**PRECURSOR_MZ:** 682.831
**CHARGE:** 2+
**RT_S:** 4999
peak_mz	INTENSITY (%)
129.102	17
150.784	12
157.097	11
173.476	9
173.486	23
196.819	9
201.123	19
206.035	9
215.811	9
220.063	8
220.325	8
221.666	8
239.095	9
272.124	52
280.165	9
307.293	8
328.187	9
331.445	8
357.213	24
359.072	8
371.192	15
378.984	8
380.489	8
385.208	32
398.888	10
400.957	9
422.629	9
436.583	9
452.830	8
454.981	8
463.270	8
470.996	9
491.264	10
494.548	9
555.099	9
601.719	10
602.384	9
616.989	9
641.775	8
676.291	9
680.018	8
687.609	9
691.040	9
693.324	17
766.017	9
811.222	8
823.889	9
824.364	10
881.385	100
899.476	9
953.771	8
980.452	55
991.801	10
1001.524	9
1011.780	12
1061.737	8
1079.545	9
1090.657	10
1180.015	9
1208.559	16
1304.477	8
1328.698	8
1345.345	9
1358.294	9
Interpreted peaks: 129.102 is a(2), 157.097 is b(2), 272.124 is b(3), 328.187 is int VDI, 357.213 is a(4), 385.208 is b(4), 491.264 is y(5), 676.291 is y(7)-NH3, 693.324 is y(7), 824.364 is y(8), 881.385 is y(9), 980.452 is y(10), 1208.559 is y(12)
Proposed peptide: GVDIVGMSDMGGVK - 99%
Modifications: none
Formula: C56H97N15O20S2
Explained intensity: 43%
Source protein: Uncharacterized protein (CHLRE_05g233050v5, A8JG73)
Protein positions: 15-28
Order taken from the database: G1-V2, S8-D9, M10-K14

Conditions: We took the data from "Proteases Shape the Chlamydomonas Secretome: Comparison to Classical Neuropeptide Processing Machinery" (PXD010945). The sample was taken from Chlamydomonas reinhardtii. Soluble secretome of mating Chlamydomonas reinhardtii gametes (plus and minus mixed) was analysed to find proteases and cleaved extracellular matrix proteins such as pherophorins. Proteins were fractionated by SDS-PAGE gel slices and identified by LC-MS/MS. Runs are replicate secretome preparations without a comparison between conditions. Sample conditions: material: soluble secretome of mating gametes; extract: SDS-PAGE gel slice, tryptic digest. Protease for the digest: trypsin. The mass spectrometer used for acquisition was Orbitrap Fusion.